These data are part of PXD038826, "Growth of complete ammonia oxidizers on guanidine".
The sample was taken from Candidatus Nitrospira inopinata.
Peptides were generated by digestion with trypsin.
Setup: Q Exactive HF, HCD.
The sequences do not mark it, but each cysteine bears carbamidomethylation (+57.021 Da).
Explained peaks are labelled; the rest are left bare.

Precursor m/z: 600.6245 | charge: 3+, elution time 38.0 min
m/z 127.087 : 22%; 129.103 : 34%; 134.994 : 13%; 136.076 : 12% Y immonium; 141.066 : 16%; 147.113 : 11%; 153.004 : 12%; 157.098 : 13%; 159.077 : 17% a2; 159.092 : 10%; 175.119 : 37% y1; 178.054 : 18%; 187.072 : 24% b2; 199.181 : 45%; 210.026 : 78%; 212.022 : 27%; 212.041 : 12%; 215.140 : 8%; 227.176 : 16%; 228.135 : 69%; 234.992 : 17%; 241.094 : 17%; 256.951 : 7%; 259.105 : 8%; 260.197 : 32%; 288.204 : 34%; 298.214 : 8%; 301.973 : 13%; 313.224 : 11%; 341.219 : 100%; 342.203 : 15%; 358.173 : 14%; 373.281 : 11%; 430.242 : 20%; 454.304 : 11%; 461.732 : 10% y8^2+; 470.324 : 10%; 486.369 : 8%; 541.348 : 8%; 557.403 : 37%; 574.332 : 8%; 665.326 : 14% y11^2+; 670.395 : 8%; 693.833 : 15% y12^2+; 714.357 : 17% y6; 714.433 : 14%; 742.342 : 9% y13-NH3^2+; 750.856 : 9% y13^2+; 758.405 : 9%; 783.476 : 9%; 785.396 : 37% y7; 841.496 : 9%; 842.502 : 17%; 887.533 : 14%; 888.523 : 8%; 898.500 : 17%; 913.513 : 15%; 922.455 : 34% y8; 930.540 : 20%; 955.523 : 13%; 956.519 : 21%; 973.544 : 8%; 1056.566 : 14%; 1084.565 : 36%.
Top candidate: GELNGPFYHATYAGFR
Probability correct: 0.99
Alternatives: -
Mods: none; Monoisotopic mass: 1798.8427 Da; Precursor mass error: +5.0 ppm; Matched intensity: 19%; Backbone bonds with an ion: 8 of 15; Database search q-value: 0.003; Protein match: Short chain amide porin (NITINOP_3364, A0A0S4KWX2); Position in protein: 146-161; Observed mass: 1798.852 Da